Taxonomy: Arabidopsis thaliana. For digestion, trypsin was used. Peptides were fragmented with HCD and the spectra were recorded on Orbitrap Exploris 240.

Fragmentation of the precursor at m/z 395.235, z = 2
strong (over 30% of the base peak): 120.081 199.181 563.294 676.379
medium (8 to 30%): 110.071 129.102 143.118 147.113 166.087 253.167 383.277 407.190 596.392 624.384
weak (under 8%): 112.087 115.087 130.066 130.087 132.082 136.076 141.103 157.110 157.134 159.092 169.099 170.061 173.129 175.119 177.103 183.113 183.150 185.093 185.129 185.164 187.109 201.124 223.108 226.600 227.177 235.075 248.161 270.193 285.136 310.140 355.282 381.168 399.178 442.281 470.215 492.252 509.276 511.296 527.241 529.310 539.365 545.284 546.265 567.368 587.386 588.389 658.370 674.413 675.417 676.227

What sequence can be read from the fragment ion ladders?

Precursor neutral mass is 788.455 Da (m/z 395.235, charge state 2+).

Here is the y series, read from the C-terminus and starting from water plus a proton (19.018):
y1 166.087: +147.069 = F
y2 223.108: +57.021 = G
y3 310.140: +87.032 = S
y4 407.190: +97.050 = P
y5 563.294: +156.104 = R
y6 676.379: +113.085 = L/I
MH+ minus the last y ion: 113.08 = L/I

b-ion ladder, read starting at the N-terminus, from a single proton (1.007):
b2 227.177: +226.170 = possibly L/I + L/I
b3 383.277: +156.100 = R
b5 567.368: +184.091 = a gap, perhaps P + S
b6 624.384: +57.016 = G
From the last b ion to the whole peptide (MH+, less water): 147.07 = F

With a calculated mass of 788.454 Da, ILRPSGF is the matched peptide. Caveat: nothing in these steps tells L from I.

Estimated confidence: 99%
Fragment matches:
m/z 166.087: y(1)
m/z 223.108: y(2)
m/z 310.140: y(3)
m/z 407.190: y(4)
m/z 563.294: y(5)
m/z 676.379: y(6)
m/z 227.177: b(2)
m/z 383.277: b(3)
m/z 567.368: b(5)
m/z 624.384: b(6)
m/z 545.284: y(5)-H2O
m/z 546.265: y(5)-NH3
m/z 658.370: y(6)-H2O
m/z 199.181: a(2)
m/z 355.282: a(3)
m/z 539.365: a(5)
m/z 596.392: a(6)
m/z 185.093: internal PS
m/z 270.193: internal LR
m/z 112.087: R-NH3 immonium
m/z 120.081: F immonium